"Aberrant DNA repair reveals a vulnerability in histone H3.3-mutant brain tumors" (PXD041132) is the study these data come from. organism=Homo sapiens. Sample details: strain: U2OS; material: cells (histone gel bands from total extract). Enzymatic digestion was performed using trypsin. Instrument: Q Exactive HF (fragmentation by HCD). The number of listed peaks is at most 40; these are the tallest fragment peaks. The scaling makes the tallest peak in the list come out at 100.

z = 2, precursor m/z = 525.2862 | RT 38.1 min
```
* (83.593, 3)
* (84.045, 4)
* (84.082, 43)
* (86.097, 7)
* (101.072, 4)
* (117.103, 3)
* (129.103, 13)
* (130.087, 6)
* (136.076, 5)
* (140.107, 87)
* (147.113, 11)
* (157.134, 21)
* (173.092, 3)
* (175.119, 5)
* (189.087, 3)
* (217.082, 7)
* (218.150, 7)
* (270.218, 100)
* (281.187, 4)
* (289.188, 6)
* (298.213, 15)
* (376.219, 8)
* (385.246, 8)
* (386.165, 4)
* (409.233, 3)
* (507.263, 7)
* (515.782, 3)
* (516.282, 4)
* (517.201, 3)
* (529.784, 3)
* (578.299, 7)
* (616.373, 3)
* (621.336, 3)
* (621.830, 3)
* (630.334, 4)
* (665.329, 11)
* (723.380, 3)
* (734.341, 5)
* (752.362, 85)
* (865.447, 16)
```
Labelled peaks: 147.113: y_1 +K, 218.150: y_2 +A, 289.188: y_3 +A, 376.219: y_4 +S, 507.263: y_5 +M, 578.299: y_6 +A, 665.329: y_7 +S, 752.362: y_8 +S, 865.447: y_9 +L, 298.213: b_2 +K(prop)L, 385.246: b_3 +S, 129.103: y_1-H2O, 130.087: y_1-NH3, 281.187: b_2-NH3, 157.134: a_1, 270.218: a_2, 516.282: prec-H2O²⁺, 84.082: K-NH3 immonium, 86.097: L/I immonium
Peptide: K(prop)LSSAMSAAK
Confidence: 0.90
Other contenders: -
PTMs: propionylation on K1; Elemental formula: C44H80N12O15S; Calculated monoisotopic mass: 1048.5587 Da; Mass error: -0.8 ppm; Matched intensity: 71%; Measured neutral mass: 1048.558 Da; Order taken from the database: none